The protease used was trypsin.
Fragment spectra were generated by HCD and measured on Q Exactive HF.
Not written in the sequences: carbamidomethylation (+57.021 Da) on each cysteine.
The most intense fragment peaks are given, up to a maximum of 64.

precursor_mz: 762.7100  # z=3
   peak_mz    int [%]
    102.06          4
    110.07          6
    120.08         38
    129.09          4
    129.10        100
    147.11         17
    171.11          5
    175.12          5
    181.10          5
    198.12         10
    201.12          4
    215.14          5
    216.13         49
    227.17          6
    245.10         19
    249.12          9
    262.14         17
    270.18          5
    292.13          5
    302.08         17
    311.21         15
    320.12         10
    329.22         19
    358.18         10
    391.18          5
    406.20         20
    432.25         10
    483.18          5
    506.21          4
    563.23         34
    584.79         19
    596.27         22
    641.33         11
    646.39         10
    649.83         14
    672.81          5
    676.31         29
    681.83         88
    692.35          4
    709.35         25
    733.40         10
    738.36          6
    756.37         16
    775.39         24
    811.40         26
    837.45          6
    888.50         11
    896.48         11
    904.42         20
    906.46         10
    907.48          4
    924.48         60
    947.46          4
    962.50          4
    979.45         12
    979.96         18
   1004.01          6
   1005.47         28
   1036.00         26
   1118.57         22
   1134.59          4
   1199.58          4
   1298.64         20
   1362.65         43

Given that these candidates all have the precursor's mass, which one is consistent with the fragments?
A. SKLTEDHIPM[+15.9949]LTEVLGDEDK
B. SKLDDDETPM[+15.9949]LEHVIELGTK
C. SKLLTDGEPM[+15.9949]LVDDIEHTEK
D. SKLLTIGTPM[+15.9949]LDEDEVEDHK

A, which is SKLTEDHIPM[+15.9949]LTEVLGDEDK.

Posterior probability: 99%
Assigned peaks:
- y1-H2O, 129.10
- y12²⁺, 681.83
- b8, 924.48
- b2, 216.13
- y12, 1362.65
- y5, 563.23
- y6, 676.31
- y9, 1005.47
- b7, 811.40
- y18²⁺, 1036.00
- y7, 775.39
- y10, 1118.57
- y8, 904.42
- b7²⁺, 406.20
- y12-CH4SO, 1298.64
- b10²⁺, 584.79
- y4-NH3²⁺, 245.10
- b3, 329.22
- y17²⁺+i, 979.96
- y1, 147.11
- y2, 262.14
- b13²⁺, 756.37
- b3-H2O, 311.21
- y12-CH4SO²⁺, 649.83
- y17²⁺, 979.45
- b11²⁺, 641.33
- a8, 896.48
- b8-H2O, 906.46
- int(IPM[+15.9949]), 358.18
- b2-H2O, 198.12
- H immonium, 110.07
- y13²⁺, 738.36
- int(LG), 171.11
- int(TEDH), 483.18
- int(LT), 215.14
- y12-H2O²⁺, 672.81
- int(VLG), 270.18
- y3, 391.18
- E immonium, 102.06
- y4, 506.21
- y17-CH4SO²⁺, 947.46